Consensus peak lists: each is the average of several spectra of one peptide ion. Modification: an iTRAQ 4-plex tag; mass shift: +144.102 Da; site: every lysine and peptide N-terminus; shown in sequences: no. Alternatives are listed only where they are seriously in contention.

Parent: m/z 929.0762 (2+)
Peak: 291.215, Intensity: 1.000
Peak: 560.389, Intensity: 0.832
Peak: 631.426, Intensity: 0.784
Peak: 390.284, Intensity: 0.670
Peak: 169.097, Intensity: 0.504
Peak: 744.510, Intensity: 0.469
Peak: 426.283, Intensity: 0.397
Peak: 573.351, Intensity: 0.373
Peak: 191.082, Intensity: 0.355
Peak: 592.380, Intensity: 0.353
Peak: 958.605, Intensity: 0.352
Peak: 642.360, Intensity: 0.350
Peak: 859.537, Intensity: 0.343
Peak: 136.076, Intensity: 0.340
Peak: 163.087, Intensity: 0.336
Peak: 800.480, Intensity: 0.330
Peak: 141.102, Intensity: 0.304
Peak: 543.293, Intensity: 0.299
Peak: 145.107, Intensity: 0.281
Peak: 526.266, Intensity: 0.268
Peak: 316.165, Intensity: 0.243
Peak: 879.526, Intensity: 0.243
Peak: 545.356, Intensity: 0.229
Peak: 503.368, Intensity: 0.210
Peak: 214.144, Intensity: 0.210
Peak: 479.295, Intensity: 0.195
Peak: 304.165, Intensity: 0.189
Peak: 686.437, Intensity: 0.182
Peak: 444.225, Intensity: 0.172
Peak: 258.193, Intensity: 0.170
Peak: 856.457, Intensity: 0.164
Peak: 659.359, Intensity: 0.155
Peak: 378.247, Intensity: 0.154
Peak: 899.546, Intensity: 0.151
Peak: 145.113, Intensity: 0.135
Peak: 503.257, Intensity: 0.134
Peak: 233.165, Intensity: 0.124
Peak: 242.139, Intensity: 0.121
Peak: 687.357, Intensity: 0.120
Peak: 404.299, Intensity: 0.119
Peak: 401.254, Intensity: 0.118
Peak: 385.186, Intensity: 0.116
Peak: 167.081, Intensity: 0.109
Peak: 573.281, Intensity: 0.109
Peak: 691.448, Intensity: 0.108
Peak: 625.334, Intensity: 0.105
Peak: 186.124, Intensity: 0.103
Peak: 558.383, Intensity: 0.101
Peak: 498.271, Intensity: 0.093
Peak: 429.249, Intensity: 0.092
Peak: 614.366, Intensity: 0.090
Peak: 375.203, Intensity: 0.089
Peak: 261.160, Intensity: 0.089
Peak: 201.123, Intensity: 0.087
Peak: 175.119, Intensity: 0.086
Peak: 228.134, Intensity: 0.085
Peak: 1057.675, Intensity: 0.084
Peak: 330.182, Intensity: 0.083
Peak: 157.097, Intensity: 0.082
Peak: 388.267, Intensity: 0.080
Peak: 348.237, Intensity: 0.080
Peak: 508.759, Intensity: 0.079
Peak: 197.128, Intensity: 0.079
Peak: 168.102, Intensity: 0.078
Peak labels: 291.215: y1+, 390.284: y2+, 503.368: y3+, 560.389: y4+, 631.426: y5+, 744.510: y6+, 859.537: y7+, 958.605: y8+, 1057.675: y9+, 258.193: b1+, 426.283: b3+, 573.351: b4+, 686.437: b5+, 800.480: b6+, 899.546: b7+, 545.356: a4+, 141.102: PA-CO internal, 169.097: PA internal, 228.134: LN internal, 233.165: FL-CO internal, 261.160: FL internal, 316.165: PAF internal, 375.203: FLN internal, 429.249: PAFL internal, 543.293: PAFLN internal, 642.360: PAFLNV internal, 145.107: intact tag
Best match: IPAFLNVVDIAGLVK, probability 0.99
Formula: C83[13C]6H149N19[15N]2O21
Bond coverage: 13 of 14
Stretches of unproven order: P2-A3

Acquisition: The sample is from Plasmodium falciparum. Fragmentation by HCD.